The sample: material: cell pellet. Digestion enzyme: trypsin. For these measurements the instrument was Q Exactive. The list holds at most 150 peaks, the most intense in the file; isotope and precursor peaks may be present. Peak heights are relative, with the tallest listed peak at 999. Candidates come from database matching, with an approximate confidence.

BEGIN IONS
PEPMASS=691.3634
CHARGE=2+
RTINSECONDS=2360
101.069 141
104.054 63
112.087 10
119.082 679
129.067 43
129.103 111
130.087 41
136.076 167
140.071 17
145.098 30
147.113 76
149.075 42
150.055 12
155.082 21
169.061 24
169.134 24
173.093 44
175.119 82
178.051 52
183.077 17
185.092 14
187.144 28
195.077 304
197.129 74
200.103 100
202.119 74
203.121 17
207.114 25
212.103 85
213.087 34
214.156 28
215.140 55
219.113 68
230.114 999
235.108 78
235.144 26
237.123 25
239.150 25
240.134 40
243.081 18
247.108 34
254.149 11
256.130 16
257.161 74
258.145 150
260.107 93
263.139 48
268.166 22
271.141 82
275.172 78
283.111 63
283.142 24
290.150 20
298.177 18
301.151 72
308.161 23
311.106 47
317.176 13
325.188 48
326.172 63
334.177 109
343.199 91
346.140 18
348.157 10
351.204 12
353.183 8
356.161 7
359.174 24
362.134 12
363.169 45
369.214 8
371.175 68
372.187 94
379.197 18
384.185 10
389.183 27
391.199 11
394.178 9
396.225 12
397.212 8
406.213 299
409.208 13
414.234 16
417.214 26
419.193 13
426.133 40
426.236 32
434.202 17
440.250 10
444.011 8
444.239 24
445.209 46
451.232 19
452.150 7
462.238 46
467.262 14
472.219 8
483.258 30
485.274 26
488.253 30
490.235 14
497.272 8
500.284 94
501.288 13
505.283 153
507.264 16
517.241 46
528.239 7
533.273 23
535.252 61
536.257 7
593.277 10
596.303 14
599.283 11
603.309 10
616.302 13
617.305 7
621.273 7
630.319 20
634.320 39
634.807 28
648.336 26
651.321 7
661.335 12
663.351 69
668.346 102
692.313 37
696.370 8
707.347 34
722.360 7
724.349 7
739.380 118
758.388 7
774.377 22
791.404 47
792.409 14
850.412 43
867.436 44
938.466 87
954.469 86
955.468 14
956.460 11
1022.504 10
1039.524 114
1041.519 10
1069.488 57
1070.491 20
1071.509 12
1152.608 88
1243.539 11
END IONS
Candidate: TQLTAQAYVMQK, near certain, 99%
Formula: C60H100N16O19S; Share of listed intensity explained: 57%; Backbone bonds with an ion: 10 of 11; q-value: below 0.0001; From protein: PpiC domain-containing protein (HMPREF9195_00652, A0AA87NS34); Measured neutral mass: 1380.712 Da
Ion assignments: M immonium at 104.05; y1-H2O at 129.10; y1-NH3 at 130.09; Y immonium at 136.08; internal-TA-CO at 145.10; y1 at 147.11; internal-TA-H2O at 155.08; internal-TA at 173.09; internal-LT-CO at 187.14; internal-LT-H2O at 197.13; internal-AQ at 200.10; a2 at 202.12; a2 M+1 at 203.12; internal-AY-CO at 207.11; b2-H2O at 212.10; b2-NH3 at 213.09; internal-LT at 215.14; b2 at 230.11; internal-AY at 235.11; internal-YV-CO at 235.14; y2-H2O at 257.16; y2-NH3 at 258.15; internal-MQ at 260.11; internal-YV at 263.14; internal-AQA at 271.14; y2 at 275.17; internal-TAQ-H2O at 283.14; internal-TAQ at 301.15; b3-H2O at 325.19; b3-NH3 at 326.17; internal-AYV at 334.18; b3 at 343.20; internal-VMQ at 359.17; internal-QAY at 363.17; internal-TAQA at 372.19; y3-NH3 at 389.18; internal-YVM at 394.18; y3 at 406.21; internal-QLTA at 414.23; b4-H2O at 426.24; internal-AQAY at 434.20; internal-QAYV at 462.24; y4-NH3 at 488.25; b5-H2O at 497.27; y4 at 505.28; y5-NH3 at 651.32; y5 at 668.35; b7-H2O at 696.37; y6-NH3 at 722.36; y6 at 739.38; y7-NH3 at 850.41; y7 at 867.44; y8 at 938.47; y9-NH3 at 1022.50; y9 at 1039.52; y10 at 1152.61
Probable co-eluting peptide: M[Oxidation]YDYQYPVER (2+), giving y1 at 175.12; b2 at 311.11; b3 at 426.13; y4 at 500.28; y5 at 663.35; y6 at 791.40; y7 at 954.47